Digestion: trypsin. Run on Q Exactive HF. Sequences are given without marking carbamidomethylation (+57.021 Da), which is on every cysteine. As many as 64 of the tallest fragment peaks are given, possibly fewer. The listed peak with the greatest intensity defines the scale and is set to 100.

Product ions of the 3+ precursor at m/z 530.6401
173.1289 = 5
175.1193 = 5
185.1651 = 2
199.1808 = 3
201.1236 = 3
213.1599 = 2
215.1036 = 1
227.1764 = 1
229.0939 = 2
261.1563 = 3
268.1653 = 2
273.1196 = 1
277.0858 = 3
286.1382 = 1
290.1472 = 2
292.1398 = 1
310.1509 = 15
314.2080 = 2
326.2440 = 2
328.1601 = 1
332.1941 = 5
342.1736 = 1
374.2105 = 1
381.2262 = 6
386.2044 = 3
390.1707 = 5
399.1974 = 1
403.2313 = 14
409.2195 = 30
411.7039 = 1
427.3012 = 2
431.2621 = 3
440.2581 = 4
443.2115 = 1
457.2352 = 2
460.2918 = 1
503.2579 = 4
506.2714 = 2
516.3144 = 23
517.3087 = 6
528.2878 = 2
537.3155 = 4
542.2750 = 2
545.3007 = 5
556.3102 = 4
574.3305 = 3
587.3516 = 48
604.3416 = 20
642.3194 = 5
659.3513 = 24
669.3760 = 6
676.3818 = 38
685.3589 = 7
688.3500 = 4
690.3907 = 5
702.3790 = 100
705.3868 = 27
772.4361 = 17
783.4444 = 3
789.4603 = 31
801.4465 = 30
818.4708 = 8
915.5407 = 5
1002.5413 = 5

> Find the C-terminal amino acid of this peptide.
R, that is, arginine.

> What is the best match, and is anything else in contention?
ATHVPVALVDALLDR (confident)

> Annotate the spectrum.
702.3790	y_6
587.3516	y_5
676.3818	b_7
789.4603	b_8
409.2195	b_4
801.4465	y_7
516.3144	y_4
310.1509	b_3
403.2313	y_3
685.3589	y_6-NH3
381.2262	a_4
175.1193	y_1
386.2044	y_3-NH3
199.1808	int(LL-CO)
268.1653	int(PVA)
506.2714	b_5
290.1472	y_2
273.1196	y_2-NH3
227.1764	int(LL)
292.1398	b_3-H2O
215.1036	int(VD)
286.1382	int(VDA)
Probable co-eluting peptide: VLLLDDVLTSGTAIR (3+, m/z 529.31): b_2 213.1599, b_3 326.2440, y_4 460.2918, y_5 517.3087, y_6 604.3416, y_7 705.3868, y_8 818.4708